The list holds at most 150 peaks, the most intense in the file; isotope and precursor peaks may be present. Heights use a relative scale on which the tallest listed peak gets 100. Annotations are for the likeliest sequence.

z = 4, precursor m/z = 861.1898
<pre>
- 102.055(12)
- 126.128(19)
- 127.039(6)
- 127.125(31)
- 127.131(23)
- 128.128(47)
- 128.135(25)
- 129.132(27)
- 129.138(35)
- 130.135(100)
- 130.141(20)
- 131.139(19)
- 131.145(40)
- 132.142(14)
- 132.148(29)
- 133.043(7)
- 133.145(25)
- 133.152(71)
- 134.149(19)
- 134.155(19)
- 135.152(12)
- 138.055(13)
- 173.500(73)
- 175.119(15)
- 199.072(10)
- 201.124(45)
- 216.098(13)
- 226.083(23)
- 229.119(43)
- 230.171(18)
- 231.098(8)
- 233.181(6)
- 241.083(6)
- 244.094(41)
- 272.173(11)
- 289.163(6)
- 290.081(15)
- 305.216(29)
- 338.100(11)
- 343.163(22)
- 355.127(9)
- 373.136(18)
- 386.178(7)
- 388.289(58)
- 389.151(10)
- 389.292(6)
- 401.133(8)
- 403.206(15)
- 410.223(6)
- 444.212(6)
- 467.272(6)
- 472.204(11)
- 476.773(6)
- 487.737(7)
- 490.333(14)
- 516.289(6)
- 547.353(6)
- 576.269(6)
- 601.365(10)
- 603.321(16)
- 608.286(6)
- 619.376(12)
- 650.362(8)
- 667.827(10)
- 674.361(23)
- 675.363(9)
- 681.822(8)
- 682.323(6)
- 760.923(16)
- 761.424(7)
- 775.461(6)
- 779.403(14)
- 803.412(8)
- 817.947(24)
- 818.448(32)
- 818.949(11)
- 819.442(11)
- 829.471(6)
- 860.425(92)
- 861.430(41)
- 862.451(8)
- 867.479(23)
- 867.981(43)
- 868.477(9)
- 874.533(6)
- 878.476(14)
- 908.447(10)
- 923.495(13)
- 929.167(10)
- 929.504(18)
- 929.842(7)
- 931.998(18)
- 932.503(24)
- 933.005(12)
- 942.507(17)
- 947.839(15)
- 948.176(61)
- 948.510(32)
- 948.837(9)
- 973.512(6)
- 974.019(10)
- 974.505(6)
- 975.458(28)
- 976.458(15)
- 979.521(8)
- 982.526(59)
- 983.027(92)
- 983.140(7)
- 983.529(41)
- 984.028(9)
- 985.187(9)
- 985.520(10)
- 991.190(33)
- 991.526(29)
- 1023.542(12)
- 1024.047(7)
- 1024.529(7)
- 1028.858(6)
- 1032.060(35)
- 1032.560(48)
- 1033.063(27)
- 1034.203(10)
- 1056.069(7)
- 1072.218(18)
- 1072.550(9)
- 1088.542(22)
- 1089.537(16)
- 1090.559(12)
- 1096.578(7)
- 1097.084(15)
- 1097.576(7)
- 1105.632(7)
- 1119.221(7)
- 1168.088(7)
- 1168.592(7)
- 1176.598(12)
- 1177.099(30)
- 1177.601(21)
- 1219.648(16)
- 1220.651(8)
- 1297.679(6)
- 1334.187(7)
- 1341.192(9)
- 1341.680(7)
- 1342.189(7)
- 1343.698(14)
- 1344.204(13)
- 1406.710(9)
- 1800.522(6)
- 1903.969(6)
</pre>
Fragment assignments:
| m/z | ion |
|---|---|
| 175.119 | y1 |
| 289.163 | y2 |
| 403.206 | y3 |
| 516.289 | y4 |
| 603.321 | y5 |
| 674.361 | y6 |
| 803.412 | y7 |
| 975.458 | y9 |
| 1088.542 | y10 |
| 760.923 | y11 2+ |
| 817.947 | y12 2+ |
| 867.479 | y13 2+ |
| 931.998 | y14 2+ |
| 982.526 | y15 2+ |
| 1032.060 | y16 2+ |
| 1096.578 | y17 2+ |
| 1176.598 | y18 2+ |
| 947.839 | y20 3+ |
| 229.119 | b2 |
| 343.163 | b3 |
| 472.204 | b4 |
| 1090.559 | b7 |
| 386.178 | y3-NH3 |
| 923.495 | y14-NH3 2+ |
| 973.512 | y15-H2O 2+ |
| 974.019 | y15-NH3 2+ |
| 1023.542 | y16-NH3 2+ |
| 1168.088 | y18-NH3 2+ |
| 681.822 | b9-NH3 2+ |
| 201.124 | a2 |
| 444.212 | a4 |
| 355.127 | internal ENE-H2O |
| 373.136 | internal ENE |
| 389.151 | internal C[+57.0215]EV |
| 601.365 | internal EGK[+304.2071]-H2O |
| 619.376 | internal EGK[+304.2071] |
| 650.362 | internal GK[+304.2071]C[+57.0215] |
| 775.461 | internal EVNK[+304.2071] |
| 779.403 | internal EGK[+304.2071]C[+57.0215] |
| 102.055 | immonium E |
| 133.043 | immonium C(cam) |
| 305.216 | tag ion |
| 126.128 | reporter |
| 127.125 | reporter |
| 127.131 | reporter |
| 128.128 | reporter |
| 128.135 | reporter |
| 129.132 | reporter |
| 129.138 | reporter |
| 130.135 | reporter |
| 130.141 | reporter |
| 131.139 | reporter |
| 131.145 | reporter |
| 132.142 | reporter |
| 132.148 | reporter |
| 133.145 | reporter |
| 133.152 | reporter |
| 134.149 | reporter |
| 134.155 | reporter |
| 135.152 | reporter |
| 675.363 | y6 isotope |
| 682.323 | b9-NH3 2+ isotope |
| 761.424 | y11 2+ isotope |
| 818.448 | y12 2+ isotope |
| 818.949 | y12 2+ 2nd isotope |
| 867.981 | y13 2+ isotope |
| 868.477 | y13 2+ 2nd isotope |
| 932.503 | y14 2+ isotope |
| 933.005 | y14 2+ 2nd isotope |
| 976.458 | y9 isotope |
| 983.027 | y15 2+ isotope |
| 983.529 | y15 2+ 2nd isotope |
| 984.028 | y15 2+ 3rd isotope |
| 1024.047 | y16-NH3 2+ isotope |
| 1032.560 | y16 2+ isotope |
| 1033.063 | y16 2+ 2nd isotope |
| 1089.537 | y10 isotope |
| 1097.084 | y17 2+ isotope |
| 1168.592 | y18-NH3 2+ isotope |
| 1177.099 | y18 2+ isotope |
| 1177.601 | y18 2+ 2nd isotope |
Interpretation: VENEEGK[+304.2071]C[+57.0215]EVTEVNK[+304.2071]LDGEASINNR [0.99]
Precursor error: -1.1 ppm | Protein match: Activator of 90 kDa heat shock protein ATPase homolog 1 (Ahsa1, Q8BK64) | Position in protein: 49-73 | Measured neutral mass: 3440.730 Da

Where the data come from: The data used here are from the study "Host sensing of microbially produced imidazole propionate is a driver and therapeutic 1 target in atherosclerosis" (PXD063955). Species: Mus musculus. The proteins were cleaved with trypsin. The peptide ions were fragmented by HCD; the mass spectrometer was Orbitrap Fusion.